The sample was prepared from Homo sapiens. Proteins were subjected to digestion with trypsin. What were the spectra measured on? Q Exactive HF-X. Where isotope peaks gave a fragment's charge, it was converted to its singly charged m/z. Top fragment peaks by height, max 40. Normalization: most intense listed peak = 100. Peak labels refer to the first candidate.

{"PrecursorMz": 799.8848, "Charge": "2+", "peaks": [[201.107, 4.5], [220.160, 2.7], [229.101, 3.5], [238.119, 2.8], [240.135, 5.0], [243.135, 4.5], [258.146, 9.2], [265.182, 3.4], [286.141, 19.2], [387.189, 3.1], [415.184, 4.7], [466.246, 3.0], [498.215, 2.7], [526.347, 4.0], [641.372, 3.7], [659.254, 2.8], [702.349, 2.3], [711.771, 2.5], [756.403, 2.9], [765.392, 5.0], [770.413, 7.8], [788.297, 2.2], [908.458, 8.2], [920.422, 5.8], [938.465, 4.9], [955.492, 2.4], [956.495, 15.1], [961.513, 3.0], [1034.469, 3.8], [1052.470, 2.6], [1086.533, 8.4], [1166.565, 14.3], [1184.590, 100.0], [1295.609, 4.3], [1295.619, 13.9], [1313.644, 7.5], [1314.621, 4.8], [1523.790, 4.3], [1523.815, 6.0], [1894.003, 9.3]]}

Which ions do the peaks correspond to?
201.107 internal-PM-CO, 229.101 internal-PM, 243.135 internal-IE, 258.146 a3, 265.182 y2, 286.141 b3, 387.189 a4, 415.184 b4, 526.347 y4, 641.372 y5, 659.254 internal-PMWED, 770.413 y6, 788.297 internal-PMWEDE, 956.495 y7, 1184.590 y9, 1295.619 y10-H2O, 1313.644 y10

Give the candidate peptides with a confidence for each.
DGIEPMWEDEK[+4.0251]NK[+4.0251] (high, 99%)

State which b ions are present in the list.
b3 and b4.

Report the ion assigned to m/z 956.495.
m/z 956.495, ion y7, the last 7 residues (WEDEKNK), charge 1+.

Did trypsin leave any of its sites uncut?
None were missed.

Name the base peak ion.
The ion y9 gives the peak at m/z 1184.590; it corresponds to the last 9 residues (PMWEDEKNK), charge 1+.